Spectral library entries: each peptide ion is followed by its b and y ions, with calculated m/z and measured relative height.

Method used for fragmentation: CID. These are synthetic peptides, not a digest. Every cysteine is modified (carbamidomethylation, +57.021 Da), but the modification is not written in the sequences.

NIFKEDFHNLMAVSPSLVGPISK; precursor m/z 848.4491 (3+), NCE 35
251.16 / 1 (y5++), 252.15 / 1 (b4++), 347.23 / 3 (y3), 357.23 / 4 (y7++),
374.19 / 3 (b6++), 375.20 / 10 (b3), 444.28 / 10 (y4), 449.27 / 4 (y9++),
501.30 / 22 (y5), 503.30 / 3 (b4), 516.25 / 4 (b8++), 542.32 / 9 (y11++),
573.27 / 26 (b9++), 600.37 / 20 (y6), 629.81 / 17 (b10++), 632.34 / 18 (b5),
643.36 / 11 (y13++), 695.33 / 37 (b11++), 713.46 / 66 (y7), 730.85 / 46 (b12++),
747.37 / 53 (b6), 756.93 / 29 (y15++), 780.39 / 77 (b13++), 800.49 / 36 (y8),
823.90 / 100 (b14++), 825.46 / 47 (y16++), 872.43 / 16 (b15++), 894.44 / 19 (b7),
897.54 / 90 (y9), 898.99 / 52 (y17++), 915.95 / 21 (b16++), 972.49 / 37 (b17++),
984.57 / 75 (y10), 1021.02 / 14 (y19++), 1022.02 / 26 (b18++), 1031.49 / 31 (b8),
1050.53 / 17 (b19++), 1083.64 / 45 (y11), 1085.07 / 26 (y20++), 1099.06 / 12 (b20++),
1145.54 / 11 (b9), 1154.68 / 32 (y12), 1155.60 / 30 (b21++), 1158.61 / 22 (y21++),
1215.15 / 5 (y22++), 1258.62 / 5 (b10), 1285.72 / 29 (y13), 1389.66 / 5 (b11),
1398.80 / 12 (y14), 1460.70 / 3 (b12), 1512.85 / 1 (y15), 1559.77 / 4 (b13),
1646.80 / 3 (b14)

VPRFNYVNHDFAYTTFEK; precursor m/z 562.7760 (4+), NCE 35
197.13 / 1 (b2), 212.12 / 1 (y3++), 262.64 / 2 (y4++), 276.16 / 1 (y2),
307.67 / 1 (b5++), 313.16 / 5 (y5++), 353.23 / 1 (b3), 376.53 / 4 (b9+++),
389.21 / 7 (b6++), 394.69 / 11 (y6++), 414.87 / 14 (b10+++), 423.22 / 10 (y3),
430.21 / 2 (y7++), 438.74 / 4 (b7++), 458.21 / 2 (y11+++), 463.89 / 12 (b11+++),
487.57 / 18 (b12+++), 491.23 / 2 (y12+++), 495.76 / 13 (b8++), 500.30 / 2 (b4),
503.75 / 1 (y8++), 524.27 / 24 (y4), 541.93 / 7 (b13+++), 545.59 / 5 (y13+++),
564.29 / 1 (b9++), 583.60 / 1 (y14+++), 609.29 / 1 (b15+++), 614.34 / 2 (b5),
621.80 / 7 (b10++), 625.32 / 31 (y5), 629.79 / 1 (y10++), 632.62 / 2 (y15+++),
658.32 / 1 (b16+++), 684.66 / 5 (y16+++), 686.81 / 16 (y11++), 695.34 / 30 (b11++),
701.33 / 3 (b17+++), 730.86 / 100 (b12++), 736.35 / 14 (y12++), 777.40 / 5 (b6),
788.38 / 15 (y6), 812.39 / 33 (b13++), 859.42 / 6 (y7), 862.91 / 3 (b14++),
874.90 / 1 (y14++), 876.47 / 1 (b7), 913.44 / 1 (b15++), 948.43 / 1 (y15++),
990.52 / 1 (b8), 1006.49 / 3 (y8), 1026.48 / 1 (y16++), 1051.49 / 1 (b17++),
1121.52 / 1 (y9)

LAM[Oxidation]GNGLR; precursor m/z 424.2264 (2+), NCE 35
175.12 / 8 (y1), 185.13 / 21 (b2), 230.14 / 1 (y4++), 288.20 / 3 (y2),
332.16 / 100 (b3), 332.17 / 100 (y6++), 345.22 / 10 (y3), 367.68 / 36 (y7++),
389.19 / 6 (b4), 459.27 / 6 (y4), 503.23 / 13 (b5), 516.29 / 71 (y5),
560.25 / 1 (b6), 663.32 / 75 (y6), 673.33 / 3 (b7), 734.36 / 14 (y7)